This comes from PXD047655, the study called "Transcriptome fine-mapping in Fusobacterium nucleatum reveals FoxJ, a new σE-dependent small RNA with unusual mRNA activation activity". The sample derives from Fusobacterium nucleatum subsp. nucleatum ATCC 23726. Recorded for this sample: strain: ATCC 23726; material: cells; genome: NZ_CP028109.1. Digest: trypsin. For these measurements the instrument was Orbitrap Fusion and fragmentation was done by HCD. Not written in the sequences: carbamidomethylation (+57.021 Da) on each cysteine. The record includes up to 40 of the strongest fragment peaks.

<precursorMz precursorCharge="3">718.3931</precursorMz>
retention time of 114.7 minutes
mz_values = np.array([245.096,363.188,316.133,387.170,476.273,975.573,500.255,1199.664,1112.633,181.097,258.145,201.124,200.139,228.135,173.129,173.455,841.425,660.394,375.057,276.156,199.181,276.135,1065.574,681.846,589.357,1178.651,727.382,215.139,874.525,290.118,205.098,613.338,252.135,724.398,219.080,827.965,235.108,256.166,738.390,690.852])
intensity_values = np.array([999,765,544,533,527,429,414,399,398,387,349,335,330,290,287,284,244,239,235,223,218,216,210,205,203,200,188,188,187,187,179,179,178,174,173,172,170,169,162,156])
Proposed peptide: PM[Oxidation]AAILNNLSHTTIAILSEK (confidence 99%)
Elemental formula: C94H161N25O30S
Calculated monoisotopic mass: 2152.1562 Da
Precursor error: +0.6 ppm
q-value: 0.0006
Protein: ABC transporter, substrate-binding protein, family 5 (oppA3, D5RBV3)
Neutral mass: 2152.157 Da
Order not fixed by the main ion series: P1-M2, E19-K20
Fragment ions:
276.16  y2
363.19  y3
476.27  y4
589.36  y5
660.39  y6
874.53  y8
975.57  y9
1112.63  y10
1199.66  y11
245.10  b2
316.13  b3
387.17  b4
500.26  b5
613.34  b6
727.38  b7
841.43  b8
690.85  b13^2
258.15  y2-18
181.10  b2-64
252.14  b3-64
681.85  b13-18^2
738.39  b14-18^2
173.13  int(LS-28)
200.14  int(LN-28)
201.12  int(LS)
215.14  int(TI)
219.08  int(M[Oxidation]A)
228.14  int(LN)
256.17  int(AAI)
290.12  int(M[Oxidation]AA)